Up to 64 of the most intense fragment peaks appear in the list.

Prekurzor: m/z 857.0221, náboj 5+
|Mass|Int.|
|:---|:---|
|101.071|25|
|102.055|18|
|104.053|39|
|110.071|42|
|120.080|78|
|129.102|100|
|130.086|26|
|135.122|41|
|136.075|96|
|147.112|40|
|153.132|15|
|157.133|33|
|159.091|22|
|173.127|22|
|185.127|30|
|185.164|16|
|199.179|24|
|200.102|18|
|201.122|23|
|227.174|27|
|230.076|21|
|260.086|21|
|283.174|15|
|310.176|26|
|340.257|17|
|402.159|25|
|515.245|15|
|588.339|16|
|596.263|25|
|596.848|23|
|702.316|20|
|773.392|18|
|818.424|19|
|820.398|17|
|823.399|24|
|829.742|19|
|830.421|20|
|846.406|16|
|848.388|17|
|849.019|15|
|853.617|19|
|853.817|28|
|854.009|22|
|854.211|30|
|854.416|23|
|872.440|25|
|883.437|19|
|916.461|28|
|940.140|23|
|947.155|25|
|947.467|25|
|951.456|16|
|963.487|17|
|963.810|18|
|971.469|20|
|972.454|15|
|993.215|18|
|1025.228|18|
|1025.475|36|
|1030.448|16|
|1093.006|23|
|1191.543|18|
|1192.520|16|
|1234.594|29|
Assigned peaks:
147.11: y1
310.18: y2
596.85: y10^2
818.42: y14^2
829.74: y22^3
872.44: y23^3
963.49: y26^3
185.13: b2
1191.54: b10
596.26: b10^2
1030.45: b28^3
129.10: y1-18
130.09: y1-17
971.47: y17-17^2
157.13: a2
853.62: precursor-17^5
101.07: immonium Q
102.06: immonium E
104.05: immonium M
110.07: immonium H
136.08: immonium Y
853.82: precursor-17^5 isotope
Rank 1: LAEQAERYDDMAAAMKAVTEQGHELSNEERNLLSVAYK
P(correct): 60%
Observed mass: 4280.074 Da

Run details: Sample species: Homo sapiens. Proteolysis was carried out with trypsin. The peptide ions were fragmented by HCD.